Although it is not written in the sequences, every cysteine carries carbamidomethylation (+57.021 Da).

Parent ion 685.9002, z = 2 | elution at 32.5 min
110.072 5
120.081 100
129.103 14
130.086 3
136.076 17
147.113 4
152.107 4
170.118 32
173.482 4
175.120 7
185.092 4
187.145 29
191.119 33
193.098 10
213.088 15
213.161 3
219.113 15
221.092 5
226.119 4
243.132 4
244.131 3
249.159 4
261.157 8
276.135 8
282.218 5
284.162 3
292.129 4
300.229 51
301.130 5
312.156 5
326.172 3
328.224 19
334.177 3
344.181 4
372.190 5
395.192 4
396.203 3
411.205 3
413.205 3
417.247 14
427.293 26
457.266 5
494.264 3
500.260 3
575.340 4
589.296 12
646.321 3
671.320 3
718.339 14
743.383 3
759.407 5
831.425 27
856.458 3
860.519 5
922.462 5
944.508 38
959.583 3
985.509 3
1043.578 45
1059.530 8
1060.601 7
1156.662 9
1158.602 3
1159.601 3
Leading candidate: K[hydroxyisobutyryl]LVIIEGDLER (prob. 90%)
Mods: hydroxyisobutyrylation on K1; Elemental formula: C61H107N15O20; Mass error: +3.0 ppm; Bonds covered: 8 of 10; Neutral mass: 1369.786 Da; Residues the ladder does not order: G7-D8, L9-E10
Interpreted peaks:
y1 175.120
y3 417.247
y5 589.296
y6 718.339
y7 831.425
y8 944.508
y9 1043.578
y10 1156.662
b2 328.224
b3 427.293
a1 187.145
a2 300.229
internal LV 213.161
internal IE 243.132

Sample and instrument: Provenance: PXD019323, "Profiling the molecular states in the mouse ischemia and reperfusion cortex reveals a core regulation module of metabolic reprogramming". Source species: Mus musculus. Protein digestion was performed with trypsin. Acquisition: HCD on Q Exactive Plus.